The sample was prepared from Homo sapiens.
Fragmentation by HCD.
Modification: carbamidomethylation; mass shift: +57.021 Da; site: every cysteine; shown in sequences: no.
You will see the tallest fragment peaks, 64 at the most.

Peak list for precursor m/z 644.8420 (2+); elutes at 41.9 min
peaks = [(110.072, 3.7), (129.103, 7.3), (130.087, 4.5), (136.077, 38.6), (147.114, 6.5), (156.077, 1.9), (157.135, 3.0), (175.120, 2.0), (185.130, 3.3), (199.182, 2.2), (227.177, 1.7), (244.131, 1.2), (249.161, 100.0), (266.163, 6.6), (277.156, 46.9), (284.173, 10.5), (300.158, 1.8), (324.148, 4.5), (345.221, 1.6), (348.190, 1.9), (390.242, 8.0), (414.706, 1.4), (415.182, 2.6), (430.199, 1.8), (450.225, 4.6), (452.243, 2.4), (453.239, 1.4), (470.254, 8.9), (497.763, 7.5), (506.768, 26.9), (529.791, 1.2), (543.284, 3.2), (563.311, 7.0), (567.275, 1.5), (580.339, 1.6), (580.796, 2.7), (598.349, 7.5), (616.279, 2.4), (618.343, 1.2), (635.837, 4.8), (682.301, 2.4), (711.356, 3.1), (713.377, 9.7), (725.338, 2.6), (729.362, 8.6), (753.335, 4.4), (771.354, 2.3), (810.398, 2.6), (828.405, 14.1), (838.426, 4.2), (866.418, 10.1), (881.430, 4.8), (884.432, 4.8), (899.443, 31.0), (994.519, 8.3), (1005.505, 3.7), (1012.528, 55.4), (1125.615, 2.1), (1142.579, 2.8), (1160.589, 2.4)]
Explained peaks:
y1	147.114
y2	284.173
y3	470.254
y4	598.349
y5	713.377
y6	828.405
y6²⁺	414.706
y7	899.443
y7²⁺	450.225
y8	1012.528
y8²⁺	506.768
y9	1125.615
y9²⁺	563.311
b2	277.156
b3	390.242
b8	1005.505
b9	1142.579
y1-H2O	129.103
y1-NH3	130.087
y2-H2O	266.163
y3-H2O	452.243
y4-H2O	580.339
y5-H2O²⁺	348.190
y6-H2O	810.398
y7-H2O	881.430
y8-H2O	994.519
y8-H2O²⁺	497.763
a2	249.161
p-H2O²⁺	635.837
internal LA-CO	157.135
internal LA	185.130
internal IL-CO	199.182
internal IL	227.177
internal DK	244.131
internal LAD	300.158
internal WH	324.148
internal LADD	415.182
internal ADDK	430.199
internal DKWH	567.275
imm(H)	110.072
imm(Y)	136.077
ID: YILADDKWHK
Confidence: 99%
Explained intensity: 88%; Bond coverage: 9 of 9; Protein match: Protein kinase C-binding protein NELL2 (NELL2, Q99435); Location: 143-152; Taxon: Homo sapiens; Measured neutral mass: 1287.669 Da